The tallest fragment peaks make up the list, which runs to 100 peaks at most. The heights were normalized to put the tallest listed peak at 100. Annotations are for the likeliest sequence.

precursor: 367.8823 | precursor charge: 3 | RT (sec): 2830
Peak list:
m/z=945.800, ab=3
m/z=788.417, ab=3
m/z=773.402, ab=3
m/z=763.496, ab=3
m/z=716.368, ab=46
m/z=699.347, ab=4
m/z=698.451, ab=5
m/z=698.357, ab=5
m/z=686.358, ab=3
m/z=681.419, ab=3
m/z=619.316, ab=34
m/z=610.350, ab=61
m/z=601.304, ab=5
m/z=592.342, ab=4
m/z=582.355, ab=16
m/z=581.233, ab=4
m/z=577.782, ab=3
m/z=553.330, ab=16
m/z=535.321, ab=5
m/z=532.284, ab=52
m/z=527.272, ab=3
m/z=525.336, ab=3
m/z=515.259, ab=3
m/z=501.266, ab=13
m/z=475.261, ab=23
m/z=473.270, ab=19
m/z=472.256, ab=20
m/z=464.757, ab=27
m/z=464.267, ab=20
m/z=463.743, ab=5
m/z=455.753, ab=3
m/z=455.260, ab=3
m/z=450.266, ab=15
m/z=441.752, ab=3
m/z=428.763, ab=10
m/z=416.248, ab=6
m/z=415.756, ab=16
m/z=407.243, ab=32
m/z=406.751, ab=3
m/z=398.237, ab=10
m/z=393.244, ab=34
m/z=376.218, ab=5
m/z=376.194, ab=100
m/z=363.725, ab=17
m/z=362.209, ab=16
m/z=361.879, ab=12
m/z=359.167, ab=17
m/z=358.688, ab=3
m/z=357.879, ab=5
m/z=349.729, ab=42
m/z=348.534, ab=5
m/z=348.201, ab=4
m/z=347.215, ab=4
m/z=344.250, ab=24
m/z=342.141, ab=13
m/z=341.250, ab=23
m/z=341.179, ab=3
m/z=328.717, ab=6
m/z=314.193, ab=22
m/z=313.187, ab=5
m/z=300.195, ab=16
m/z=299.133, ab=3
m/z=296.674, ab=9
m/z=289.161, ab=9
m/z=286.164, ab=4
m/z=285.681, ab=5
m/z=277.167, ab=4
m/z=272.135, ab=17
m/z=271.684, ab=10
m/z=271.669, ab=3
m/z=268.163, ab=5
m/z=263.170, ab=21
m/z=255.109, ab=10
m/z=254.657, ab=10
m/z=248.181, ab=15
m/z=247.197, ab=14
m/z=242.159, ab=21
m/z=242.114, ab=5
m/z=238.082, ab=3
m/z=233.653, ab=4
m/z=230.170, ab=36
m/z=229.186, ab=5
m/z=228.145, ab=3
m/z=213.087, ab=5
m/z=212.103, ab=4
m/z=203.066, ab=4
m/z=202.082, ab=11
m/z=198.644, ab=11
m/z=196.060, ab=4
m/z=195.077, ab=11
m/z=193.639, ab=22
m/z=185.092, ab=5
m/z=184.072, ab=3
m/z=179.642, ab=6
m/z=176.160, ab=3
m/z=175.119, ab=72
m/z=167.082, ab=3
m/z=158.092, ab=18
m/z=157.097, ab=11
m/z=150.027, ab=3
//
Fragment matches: 175.119 y1 +R | 289.161 y2 +N | 376.194 y3 +S | 475.261 y4 +V | 532.284 y5 +G | 619.316 y6 +S | 716.368 y7 +P | 358.688 y7++ | 193.639 b1++ +(+229.16)-R | 285.681 b3++ +PS | 314.193 b4++ +G | 363.725 b5++ +V | 407.243 b6++ +S | 464.267 b7++ +N | 158.092 y1-NH3 | 272.135 y2-NH3 | 359.167 y3-NH3 | 515.259 y5-NH3 | 601.304 y6-H2O | 698.357 y7-H2O | 699.347 y7-NH3 | 233.653 b2-NH3++ | 553.330 b3-NH3 | 277.167 b3-NH3++ | 610.350 b4-NH3 | 398.237 b6-H2O++ | 455.260 b7-H2O++ | 455.753 b7-NH3++ | 361.879 precursor-H2O+++ | 362.209 precursor-NH3+++ | 157.097 int(GV) | 167.082 int(PS-H2O) | 184.072 int(SN-H2O) | 185.092 int(PS) | 202.082 int(SN) | 242.114 int(PSG) | 341.179 int(PSGV) | 230.170 tag ion
Likeliest peptide: (+229.16)-RPSGVSNR [99%]
Mods: a TMT 6/10/11-plex tag on the N-terminus
Mass error: -0.2 ppm
Intensity explained: 56%
Bond coverage: 7 of 7
Order not fixed by the main ion series: none

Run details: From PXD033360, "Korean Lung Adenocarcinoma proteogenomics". Sampled organism(s): Homo sapiens. The sample: material: lung tissue; clinical group: never-smoker lung adenocarcinoma without EGFR or ALK alteration; extract: tryptic peptides, high-pH reversed-phase fraction, global proteome; fraction: 5. Digestion was done with trypsin. Instrument and fragmentation method: Q Exactive, HCD.